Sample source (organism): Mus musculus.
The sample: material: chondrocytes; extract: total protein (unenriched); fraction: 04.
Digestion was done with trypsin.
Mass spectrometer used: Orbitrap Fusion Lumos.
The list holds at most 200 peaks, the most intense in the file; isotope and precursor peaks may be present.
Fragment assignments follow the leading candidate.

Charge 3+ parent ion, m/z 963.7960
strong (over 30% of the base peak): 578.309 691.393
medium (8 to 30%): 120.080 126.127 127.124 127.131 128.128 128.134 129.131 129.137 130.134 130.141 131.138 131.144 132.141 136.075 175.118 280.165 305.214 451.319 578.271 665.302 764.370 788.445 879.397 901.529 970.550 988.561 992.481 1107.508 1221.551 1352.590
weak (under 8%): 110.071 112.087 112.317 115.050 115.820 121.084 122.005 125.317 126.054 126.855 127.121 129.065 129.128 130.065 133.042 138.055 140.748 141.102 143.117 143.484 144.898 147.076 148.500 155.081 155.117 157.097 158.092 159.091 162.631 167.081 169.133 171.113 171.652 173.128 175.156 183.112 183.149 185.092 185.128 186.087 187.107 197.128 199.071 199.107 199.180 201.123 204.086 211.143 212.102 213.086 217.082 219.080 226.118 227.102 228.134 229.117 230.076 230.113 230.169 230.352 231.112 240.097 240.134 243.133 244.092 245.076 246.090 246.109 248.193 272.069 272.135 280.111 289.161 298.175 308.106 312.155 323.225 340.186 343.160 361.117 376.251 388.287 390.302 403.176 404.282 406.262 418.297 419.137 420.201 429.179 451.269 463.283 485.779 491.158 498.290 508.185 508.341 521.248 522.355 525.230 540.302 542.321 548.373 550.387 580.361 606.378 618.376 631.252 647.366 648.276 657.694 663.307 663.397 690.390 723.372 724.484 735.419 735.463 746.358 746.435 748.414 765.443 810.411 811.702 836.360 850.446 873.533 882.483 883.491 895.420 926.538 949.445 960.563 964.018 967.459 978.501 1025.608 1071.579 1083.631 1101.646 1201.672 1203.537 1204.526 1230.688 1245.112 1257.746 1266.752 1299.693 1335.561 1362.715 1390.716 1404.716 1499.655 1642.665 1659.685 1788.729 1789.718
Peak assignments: 175.118 = y1, 289.161 = y2, 420.201 = y3, 521.248 = y4, 578.271 = y5, 665.302 = y6, 764.370 = y7, 879.397 = y8, 992.481 = y9, 1107.508 = y10, 1221.551 = y11, 1352.590 = y12, 1499.655 = y13, 1659.685 = y14, 1788.729 = y15, 376.251 = b1, 463.283 = b2, 578.309 = b3, 691.393 = b4, 788.445 = b5, 901.529 = b6, 988.561 = b7, 1101.646 = b8, 1230.688 = b9, 1390.716 = b10, 158.092 = y1-NH3, 272.135 = y2-NH3, 403.176 = y3-NH3, 648.276 = y6-NH3, 746.358 = y7-H2O, 1203.537 = y11-H2O, 1204.526 = y11-NH3, 1335.561 = y12-NH3, 1642.665 = y14-NH3, 970.550 = b7-H2O, 1083.631 = b8-H2O, 663.397 = a4, 873.533 = a6, 960.563 = a7, 1362.715 = a10, 173.128 = internal LS-CO, 183.112 = internal LS-H2O, 183.149 = internal LP-CO, 187.107 = internal VS, 201.123 = internal LS, 211.143 = internal LP, 229.117 = internal DL, 230.076 = internal ND, 243.133 = internal IE, 246.090 = internal MN, 246.109 = internal SGT, 280.111 = internal C[+57.0215]F-CO, 280.165 = internal PLS-H2O, 298.175 = internal PLS, 308.106 = internal C[+57.0215]F, 343.160 = internal NDI, 361.117 = internal MND, 508.185 = internal FMND, 540.302 = internal PLSIE, 112.087 = Imm-R-NH3, 120.080 = Imm-F, 133.042 = Imm-C(cam), 305.214 = cleaved tag, 126.127 = reporter ion, 127.121 = reporter ion, 127.124 = reporter ion, 127.131 = reporter ion, 128.128 = reporter ion, 128.134 = reporter ion, 129.128 = reporter ion, 129.131 = reporter ion, 129.137 = reporter ion, 130.134 = reporter ion, 130.141 = reporter ion, 131.138 = reporter ion, 131.144 = reporter ion, 132.141 = reporter ion, 121.084 = Imm-F 13C, 1789.718 = y15 13C
Likeliest peptide: [+304.2071]-ASDLPLSIEC[+57.0215]FMNDIDVSGTMNR (0.99)
Mods: a TMTpro tag on the N-terminus and carbamidomethylation on C10; Calculated mass: 2888.3679 Da; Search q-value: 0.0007; Species: Mus musculus; Observed mass: 2888.366 Da